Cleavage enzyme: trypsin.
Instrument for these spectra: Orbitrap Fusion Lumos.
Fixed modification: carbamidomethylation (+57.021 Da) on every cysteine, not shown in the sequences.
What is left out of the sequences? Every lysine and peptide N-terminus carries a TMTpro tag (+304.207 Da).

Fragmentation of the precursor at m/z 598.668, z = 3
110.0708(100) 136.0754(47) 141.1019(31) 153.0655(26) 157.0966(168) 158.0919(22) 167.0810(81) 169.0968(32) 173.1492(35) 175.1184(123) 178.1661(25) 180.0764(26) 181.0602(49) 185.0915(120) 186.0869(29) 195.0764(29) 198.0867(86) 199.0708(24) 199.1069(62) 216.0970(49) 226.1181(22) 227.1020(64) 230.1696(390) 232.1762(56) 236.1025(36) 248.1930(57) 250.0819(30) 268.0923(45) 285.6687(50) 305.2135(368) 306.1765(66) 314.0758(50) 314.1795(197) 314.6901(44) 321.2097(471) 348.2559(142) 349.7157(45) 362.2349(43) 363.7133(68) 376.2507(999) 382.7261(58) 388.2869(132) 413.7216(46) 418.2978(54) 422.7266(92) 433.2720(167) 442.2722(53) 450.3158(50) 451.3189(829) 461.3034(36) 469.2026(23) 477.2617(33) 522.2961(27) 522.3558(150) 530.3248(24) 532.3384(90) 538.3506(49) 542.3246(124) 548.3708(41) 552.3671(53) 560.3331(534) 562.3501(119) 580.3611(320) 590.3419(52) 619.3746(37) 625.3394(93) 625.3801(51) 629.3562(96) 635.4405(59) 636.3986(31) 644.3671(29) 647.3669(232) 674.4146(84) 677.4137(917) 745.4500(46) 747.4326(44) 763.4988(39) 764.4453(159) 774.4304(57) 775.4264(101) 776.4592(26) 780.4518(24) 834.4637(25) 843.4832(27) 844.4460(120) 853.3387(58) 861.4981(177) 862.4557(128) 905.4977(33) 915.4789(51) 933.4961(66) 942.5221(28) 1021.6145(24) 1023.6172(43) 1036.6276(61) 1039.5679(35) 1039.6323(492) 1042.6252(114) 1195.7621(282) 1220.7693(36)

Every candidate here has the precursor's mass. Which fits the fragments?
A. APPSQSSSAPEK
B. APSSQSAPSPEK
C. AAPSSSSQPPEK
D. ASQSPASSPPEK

Choice B, APSSQSAPSPEK. b and y ions that find a matching peak: 4 for A, 12 for B, 4 for C and 7 for D.

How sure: secure
Fragment ions:
141.1019  internal-AP-28
157.0966  internal-PS-28
167.0810  internal-PS-18
169.0968  internal-AP
185.0915  internal-PS
198.0867  internal-SQ-18
199.1069  internal-PE-28
216.0970  internal-SQ
227.1020  internal-PE
305.2135  intact tag
348.2559  a1
376.2507  b1
382.7261  y4^2
451.3189  y1
532.3384  a3
542.3246  b3-18
560.3331  b3
562.3501  y2-18
580.3611  y2
619.3746  a4
629.3562  b4-18
647.3669  b4
677.4137  y3
747.4326  a5
764.4453  y4
775.4264  b5
834.4637  a6
843.4832  y5-18
844.4460  b6-18
861.4981  y5
862.4557  b6
905.4977  a7
915.4789  b7-18
933.4961  b7